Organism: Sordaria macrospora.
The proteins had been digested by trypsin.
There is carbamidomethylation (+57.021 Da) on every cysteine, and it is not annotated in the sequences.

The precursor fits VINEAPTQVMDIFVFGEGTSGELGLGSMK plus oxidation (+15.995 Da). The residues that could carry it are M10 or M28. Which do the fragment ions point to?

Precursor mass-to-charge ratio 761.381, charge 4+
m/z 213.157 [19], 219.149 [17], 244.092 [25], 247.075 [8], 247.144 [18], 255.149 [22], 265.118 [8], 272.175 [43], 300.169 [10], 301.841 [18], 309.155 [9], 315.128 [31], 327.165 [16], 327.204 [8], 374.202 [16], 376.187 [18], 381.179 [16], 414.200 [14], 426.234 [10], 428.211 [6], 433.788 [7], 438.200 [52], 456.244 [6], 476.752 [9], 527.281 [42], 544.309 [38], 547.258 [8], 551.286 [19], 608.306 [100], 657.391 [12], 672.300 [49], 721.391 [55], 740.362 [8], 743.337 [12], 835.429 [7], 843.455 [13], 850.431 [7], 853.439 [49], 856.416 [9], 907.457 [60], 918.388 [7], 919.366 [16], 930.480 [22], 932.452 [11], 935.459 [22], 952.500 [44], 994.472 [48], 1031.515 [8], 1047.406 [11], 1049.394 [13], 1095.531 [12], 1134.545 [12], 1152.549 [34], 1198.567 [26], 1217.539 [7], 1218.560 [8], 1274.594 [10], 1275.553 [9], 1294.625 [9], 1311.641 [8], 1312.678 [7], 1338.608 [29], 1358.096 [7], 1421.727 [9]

There is a fit between y6 at 608.306, y7 at 721.391 and y9 at 907.457 and M28, and none between y6 at 608.306, y7 at 721.391 and y9 at 907.457 and M10. Result: site M28, VINEAPTQVMDIFVFGEGTSGELGLGSM[Oxidation]K.

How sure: high
Peak assignments: 213.157 [b2], 219.149 [int FV-CO], 244.092 [int NE], 247.075 [int MD], 247.144 [int FV], 309.155 [int PTQ-H2O], 315.128 [int NEA], 327.165 [int PTQ], 327.204 [b3], 374.202 [y4-CH4SO], 376.187 [int DIF], 381.179 [y3], 426.234 [int PTQV], 428.211 [int INEA], 438.200 [y4], 456.244 [b4], 527.281 [b5], 544.309 [y6-CH4SO], 551.286 [y5], 608.306 [y6], 657.391 [y7-CH4SO], 672.300 [int PTQVMD], 721.391 [y7], 743.337 [y15^2], 835.429 [b8-H2O], 843.455 [y9-CH4SO], 850.431 [y8], 853.439 [b8], 907.457 [y9], 930.480 [y10-CH4SO], 952.500 [b9], 994.472 [y10], 1095.531 [y11], 1134.545 [y12-H2O], 1152.549 [y12], 1198.567 [b11], 1294.625 [b12-NH3], 1311.641 [b12], 1338.608 [y14]